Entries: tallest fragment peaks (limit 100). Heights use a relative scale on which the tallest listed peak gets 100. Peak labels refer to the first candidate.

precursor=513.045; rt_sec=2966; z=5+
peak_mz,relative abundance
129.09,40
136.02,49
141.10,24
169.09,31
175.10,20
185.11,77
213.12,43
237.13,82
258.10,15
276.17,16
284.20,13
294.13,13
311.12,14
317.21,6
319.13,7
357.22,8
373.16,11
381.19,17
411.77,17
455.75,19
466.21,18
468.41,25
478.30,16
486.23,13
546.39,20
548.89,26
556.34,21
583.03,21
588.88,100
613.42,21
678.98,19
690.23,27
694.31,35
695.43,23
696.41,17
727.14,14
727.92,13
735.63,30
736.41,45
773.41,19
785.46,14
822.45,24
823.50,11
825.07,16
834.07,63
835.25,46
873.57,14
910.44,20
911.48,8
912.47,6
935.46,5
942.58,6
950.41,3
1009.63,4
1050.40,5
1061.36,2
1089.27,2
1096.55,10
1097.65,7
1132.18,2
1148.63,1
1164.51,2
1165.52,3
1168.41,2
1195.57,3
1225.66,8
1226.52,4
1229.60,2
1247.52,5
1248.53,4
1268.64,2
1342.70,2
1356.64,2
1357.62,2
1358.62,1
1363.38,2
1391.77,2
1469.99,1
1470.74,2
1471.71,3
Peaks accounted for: 175.10 -> y1 +R, 466.21 -> y3 +YK, 694.31 -> y5 +DI, 822.45 -> y6 +K, 411.77 -> y6²⁺, 935.46 -> y7 +I, 468.41 -> y7²⁺, 1050.40 -> y8 +D, 735.63 -> y12²⁺, 873.57 -> y14²⁺ +FE, 237.13 -> a2, 583.03 -> y9²⁺ or y14³⁺, 690.23 -> b12-H2O²⁺ or y17-NH3³⁺, 136.02 -> Y immonium, 823.50 -> y6 iso1
Likeliest peptide: TYDPTTHFETTCNDIKDIYKR
Chance of being right: 0.99
Formula: C112H169N29O38S; Explained intensity: 28%; Cleavages seen: 8 of 20; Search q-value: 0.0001; Observed mass: 2560.189 Da

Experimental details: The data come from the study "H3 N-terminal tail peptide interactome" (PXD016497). The sample was obtained from Xenopus laevis. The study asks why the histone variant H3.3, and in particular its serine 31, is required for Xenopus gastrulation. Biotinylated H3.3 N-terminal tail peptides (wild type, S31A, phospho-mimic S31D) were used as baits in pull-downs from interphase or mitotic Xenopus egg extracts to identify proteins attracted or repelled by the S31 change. Experimental condition: material: egg extract; extract: biotinylated H3.3 N-terminal tail peptide pull-down, streptavidin beads. The protease used was trypsin. The mass spectrometer used was Orbitrap Fusion, with HCD as the fragmentation method. Fragment masses are of low resolution, good to about 0.5 m/z.